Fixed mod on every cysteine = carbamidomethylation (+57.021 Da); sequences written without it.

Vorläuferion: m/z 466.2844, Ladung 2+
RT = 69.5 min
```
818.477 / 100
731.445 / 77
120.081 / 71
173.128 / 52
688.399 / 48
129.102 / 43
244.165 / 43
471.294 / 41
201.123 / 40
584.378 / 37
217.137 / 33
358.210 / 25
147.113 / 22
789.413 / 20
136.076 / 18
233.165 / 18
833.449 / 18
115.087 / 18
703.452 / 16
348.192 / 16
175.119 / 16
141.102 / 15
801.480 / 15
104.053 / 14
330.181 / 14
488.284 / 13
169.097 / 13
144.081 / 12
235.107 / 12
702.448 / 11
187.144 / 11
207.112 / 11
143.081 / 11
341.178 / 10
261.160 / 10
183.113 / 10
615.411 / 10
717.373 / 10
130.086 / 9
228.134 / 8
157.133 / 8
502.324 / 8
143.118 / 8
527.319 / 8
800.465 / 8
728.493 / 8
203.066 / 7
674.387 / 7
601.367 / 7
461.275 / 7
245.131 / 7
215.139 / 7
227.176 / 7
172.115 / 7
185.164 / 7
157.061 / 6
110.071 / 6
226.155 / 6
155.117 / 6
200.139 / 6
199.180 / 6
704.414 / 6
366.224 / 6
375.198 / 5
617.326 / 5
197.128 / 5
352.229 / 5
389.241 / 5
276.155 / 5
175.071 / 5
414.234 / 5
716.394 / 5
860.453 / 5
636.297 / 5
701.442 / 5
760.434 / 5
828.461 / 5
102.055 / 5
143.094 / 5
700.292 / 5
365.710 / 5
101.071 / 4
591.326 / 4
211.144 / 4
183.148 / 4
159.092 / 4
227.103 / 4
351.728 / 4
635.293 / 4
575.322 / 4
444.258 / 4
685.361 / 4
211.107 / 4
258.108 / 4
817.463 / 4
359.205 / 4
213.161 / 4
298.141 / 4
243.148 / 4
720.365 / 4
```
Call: ISFIINPK
Conf.: almost certain, 99%
Modifications: none
Formula: C45H74N10O11
Calculated mass: 930.5539 Da
Error: +0.4 ppm
Share of listed intensity explained: 59%
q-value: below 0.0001
Order not shown by the fragments: none
Fragment annotation: y7 at 818.477, y6 at 731.445, immonium F at 120.081, a2 at 173.128, b6 at 688.399, y1-H2O at 129.102, y2 at 244.165, y4 at 471.294, b2 at 201.123, y5 at 584.378, y3 at 358.210, y1 at 147.113, int FI-CO at 233.165, b3 at 348.192, b3-H2O at 330.181, int FIIN at 488.284, int SF at 235.107, int SF-CO at 207.112, y3-NH3 at 341.178, int FI at 261.160, b2-H2O at 183.113, y1-NH3 at 130.086, int IN at 228.134, y7-H2O at 800.465, b4 at 461.275, int II at 227.176, y2-H2O at 226.155, int IN-CO at 200.139, int II-CO at 199.180, y6 2+ at 366.224

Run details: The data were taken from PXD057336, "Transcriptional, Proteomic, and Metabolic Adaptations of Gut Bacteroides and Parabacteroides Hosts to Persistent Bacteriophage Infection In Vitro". Proteins were cut into peptides with trypsin. Mass spectrometer Orbitrap Exploris 480, fragmentation HCD.